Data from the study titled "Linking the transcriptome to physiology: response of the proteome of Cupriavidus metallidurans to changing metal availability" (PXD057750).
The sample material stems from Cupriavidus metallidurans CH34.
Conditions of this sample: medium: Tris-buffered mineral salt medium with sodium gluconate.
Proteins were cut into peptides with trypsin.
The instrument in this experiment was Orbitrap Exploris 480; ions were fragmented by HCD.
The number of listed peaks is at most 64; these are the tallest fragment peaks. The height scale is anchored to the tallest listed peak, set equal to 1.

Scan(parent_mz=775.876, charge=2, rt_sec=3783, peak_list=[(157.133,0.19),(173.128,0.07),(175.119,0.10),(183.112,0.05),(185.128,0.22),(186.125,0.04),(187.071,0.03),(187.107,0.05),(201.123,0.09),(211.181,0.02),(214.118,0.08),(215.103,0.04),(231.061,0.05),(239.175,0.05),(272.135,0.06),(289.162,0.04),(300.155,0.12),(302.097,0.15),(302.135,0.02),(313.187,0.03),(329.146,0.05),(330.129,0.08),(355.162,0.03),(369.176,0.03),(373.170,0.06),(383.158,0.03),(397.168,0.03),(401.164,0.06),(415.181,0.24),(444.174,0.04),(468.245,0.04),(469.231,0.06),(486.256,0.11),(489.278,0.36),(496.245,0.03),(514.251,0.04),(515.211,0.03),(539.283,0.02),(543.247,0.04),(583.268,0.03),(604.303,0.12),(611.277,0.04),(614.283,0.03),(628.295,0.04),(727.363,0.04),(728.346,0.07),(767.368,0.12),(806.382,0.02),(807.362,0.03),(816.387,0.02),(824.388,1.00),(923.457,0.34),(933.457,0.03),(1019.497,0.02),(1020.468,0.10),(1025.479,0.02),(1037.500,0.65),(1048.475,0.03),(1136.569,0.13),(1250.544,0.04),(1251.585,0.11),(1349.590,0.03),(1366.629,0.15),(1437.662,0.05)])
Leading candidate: LADDVNVGYDSINR, very high, 99%
Mods: none
Formula: C65H103N19O25
Intensity explained: 88%
Bond coverage: 12 of 13
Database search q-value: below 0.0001
Protein match: Peptidase M16-like protein (Zn-dependent peptidase) (Rmet_0282, Q1LRQ8)
Residues: 359-372
Order not shown by the fragments: S11-I12
Assignments:
a2+: 157.133
internal-SI-CO: 173.128
y1+: 175.119
internal-SI-H2O: 183.112
b2+: 185.128
internal-VN-CO: 186.125
internal-AD: 187.071
internal-DV-CO: 187.107
internal-SI: 201.123
internal-VN: 214.118
internal-DV: 215.103
internal-DD: 231.061
y2-NH3+: 272.135
y2+: 289.162
b3+: 300.155
internal-ADD: 302.097
internal-VNV: 313.187
internal-DVN: 329.146
internal-DDV: 330.129
b4-H2O+: 397.168
internal-ADDV: 401.164
b4+: 415.181
internal-DDVN: 444.174
a5+: 486.256
y4+: 489.278
b5-H2O+: 496.245
b5+: 514.251
y5+: 604.303
b6+: 628.295
b7+: 727.363
y6+: 767.368
y7-H2O+: 806.382
y7-NH3+: 807.362
y7+: 824.388
y8+: 923.457
y9-H2O+: 1019.497
y9-NH3+: 1020.468
y9+: 1037.500
y10+: 1136.569
y11+: 1251.585
y12-NH3+: 1349.590
y12+: 1366.629
y13+: 1437.662